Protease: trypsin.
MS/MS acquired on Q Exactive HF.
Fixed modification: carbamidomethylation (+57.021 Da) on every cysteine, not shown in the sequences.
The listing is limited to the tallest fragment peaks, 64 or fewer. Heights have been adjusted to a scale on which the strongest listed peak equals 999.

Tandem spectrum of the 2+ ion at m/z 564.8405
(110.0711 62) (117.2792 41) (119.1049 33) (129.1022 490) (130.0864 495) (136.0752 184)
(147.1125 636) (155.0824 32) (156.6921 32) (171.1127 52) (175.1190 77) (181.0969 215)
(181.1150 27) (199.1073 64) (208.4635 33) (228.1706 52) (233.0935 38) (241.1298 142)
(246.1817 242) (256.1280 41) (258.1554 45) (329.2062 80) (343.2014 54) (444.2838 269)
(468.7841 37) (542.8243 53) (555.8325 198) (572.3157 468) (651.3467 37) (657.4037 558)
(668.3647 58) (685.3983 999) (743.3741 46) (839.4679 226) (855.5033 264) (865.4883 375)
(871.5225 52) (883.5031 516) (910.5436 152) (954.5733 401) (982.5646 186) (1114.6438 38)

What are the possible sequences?
1) TRISNLPTVK: very strong

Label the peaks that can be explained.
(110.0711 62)[unassigned] (117.2792 41)[unassigned] (119.1049 33)[unassigned] (129.1022 490)[y1-18] (130.0864 495)[y1-17] (136.0752 184)[unassigned]
(147.1125 636)[y1] (155.0824 32)[unassigned] (156.6921 32)[unassigned] (171.1127 52)[internal PT-28] (175.1190 77)[unassigned] (181.0969 215)[internal PT-18]
(181.1150 27)[unassigned] (199.1073 64)[internal PT] (208.4635 33)[unassigned] (228.1706 52)[y2-18] (233.0935 38)[unassigned] (241.1298 142)[b2-17]
(246.1817 242)[y2] (256.1280 41)[unassigned] (258.1554 45)[b2] (329.2062 80)[unassigned] (343.2014 54)[b6^2+] (444.2838 269)[y4]
(468.7841 37)[unassigned] (542.8243 53)[unassigned] (555.8325 198)[p-18^2+] (572.3157 468)[b5] (651.3467 37)[unassigned] (657.4037 558)[a6]
(668.3647 58)[b6-17] (685.3983 999)[b6] (743.3741 46)[unassigned] (839.4679 226)[unassigned] (855.5033 264)[a8] (865.4883 375)[b8-18]
(871.5225 52)[y8] (883.5031 516)[b8] (910.5436 152)[unassigned] (954.5733 401)[a9] (982.5646 186)[b9] (1114.6438 38)[unassigned]

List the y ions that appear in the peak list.
y1, y2, y4 and y8.